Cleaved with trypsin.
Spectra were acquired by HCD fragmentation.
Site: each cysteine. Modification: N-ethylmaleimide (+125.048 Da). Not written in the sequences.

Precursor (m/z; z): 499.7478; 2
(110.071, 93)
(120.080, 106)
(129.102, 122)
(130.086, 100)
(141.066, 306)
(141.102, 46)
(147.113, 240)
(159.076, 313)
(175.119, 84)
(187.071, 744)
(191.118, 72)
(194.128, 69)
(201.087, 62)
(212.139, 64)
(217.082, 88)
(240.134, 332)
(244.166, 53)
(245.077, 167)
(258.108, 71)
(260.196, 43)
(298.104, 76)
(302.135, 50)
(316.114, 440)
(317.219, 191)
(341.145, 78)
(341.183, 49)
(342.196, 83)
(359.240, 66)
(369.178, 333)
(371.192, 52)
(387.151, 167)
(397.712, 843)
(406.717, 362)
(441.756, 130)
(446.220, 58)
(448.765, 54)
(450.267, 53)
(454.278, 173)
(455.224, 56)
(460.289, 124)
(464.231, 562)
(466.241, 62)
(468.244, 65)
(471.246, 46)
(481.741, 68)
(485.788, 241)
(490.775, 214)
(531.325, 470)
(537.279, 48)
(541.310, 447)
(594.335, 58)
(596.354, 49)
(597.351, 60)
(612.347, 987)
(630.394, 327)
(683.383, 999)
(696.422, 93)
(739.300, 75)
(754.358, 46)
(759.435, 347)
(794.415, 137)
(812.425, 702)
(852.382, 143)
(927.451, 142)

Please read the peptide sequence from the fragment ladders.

Precursor m/z 499.7478 at 2+ works out to 997.481 Da neutral mass.

The y-ion series, read from the C-terminus, with a start of 19.018 (water plus a proton):
y1 147.113: +128.095 = K
y2 260.196: +113.083 = L/I
y3 317.219: +57.023 = G
y4 454.278: +137.059 = H
y5 541.310: +87.032 = S
y6 612.347: +71.037 = A
y7 683.383: +71.036 = A
y8 812.425: +129.042 = E
y9 927.451: +115.026 = D
Subtracting the last y ion from MH+: 71.04 = A

b series, N-terminal residue first, counted from a proton (1.007):
b? 187.071: +186.064 = a mass that would fit W, or A + D, or E + G
b? 316.114: +129.043 = E
b? 387.151: +71.037 = A
b? 739.300: +352.149 = a gap of unknown composition
b? 852.382: +113.082 = L/I
Taking water and the last b ion from MH+ leaves 128.10 = K

This spectrum was matched to ADEAASHGLK, which has a computed mass of 997.483 Da. The steps do not tell L from I, so the letters chosen there are not shown by the ladders.

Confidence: 99%
Annotation: immonium H (110.071); y1-18 (129.102); y1-17 (130.086); y1 (147.113); a2 (159.076); b2 (187.071); int(EA) (201.087); int(DE-28) (217.082); int(DE) (245.077); y2 (260.196); b3-18 (298.104); b3 (316.114); y3 (317.219); y7^2 (342.196); b4 (387.151); y8-18^2 (397.712); y8^2 (406.717); y4 (454.278); y9-18^2 (455.224); y9^2 (464.231); y5 (541.310); y6-18 (594.335); y6 (612.347); y7 (683.383); b8 (739.300); y8-18 (794.415); y8 (812.425); b9 (852.382); y9 (927.451)